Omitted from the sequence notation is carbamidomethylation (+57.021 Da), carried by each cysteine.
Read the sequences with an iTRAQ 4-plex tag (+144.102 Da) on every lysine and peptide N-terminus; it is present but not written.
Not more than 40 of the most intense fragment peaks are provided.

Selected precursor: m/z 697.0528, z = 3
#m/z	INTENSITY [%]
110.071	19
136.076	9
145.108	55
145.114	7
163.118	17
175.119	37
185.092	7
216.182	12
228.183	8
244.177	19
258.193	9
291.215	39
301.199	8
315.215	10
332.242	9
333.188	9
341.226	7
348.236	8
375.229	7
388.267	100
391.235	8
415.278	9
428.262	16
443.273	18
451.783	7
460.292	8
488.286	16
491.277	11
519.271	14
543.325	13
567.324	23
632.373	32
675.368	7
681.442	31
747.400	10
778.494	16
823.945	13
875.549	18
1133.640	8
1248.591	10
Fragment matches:
175.12  y1
632.37  y6
747.40  y7
1133.64  y9
567.32  y9++
823.95  y14++
244.18  b1
315.22  b2
443.27  b3
216.18  a1
415.28  a3
145.11  intact tag
Peptide call: VAQPSITDNKDGTVTVR
P(correct): 99%
Monoisotopic mass: 2088.1419 Da
Error: -2.5 ppm
Share of listed intensity explained: 36%
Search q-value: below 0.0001
From protein: Filamin-A (Flna, Q8BTM8)
Protein positions: 1815-1831
Measured neutral mass: 2088.137 Da
Order taken from the database: P4-D8, N9-K10, G12-V16

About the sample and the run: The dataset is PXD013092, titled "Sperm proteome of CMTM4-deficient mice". Species of origin: Mus musculus. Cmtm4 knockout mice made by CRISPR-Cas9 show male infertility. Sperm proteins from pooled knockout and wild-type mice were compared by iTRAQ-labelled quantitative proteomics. Experimental condition: material: sperm; itraq mix: Cmtm4 knockout and wild type. Protease for the digest: trypsin. Instrument for these spectra: Q Exactive.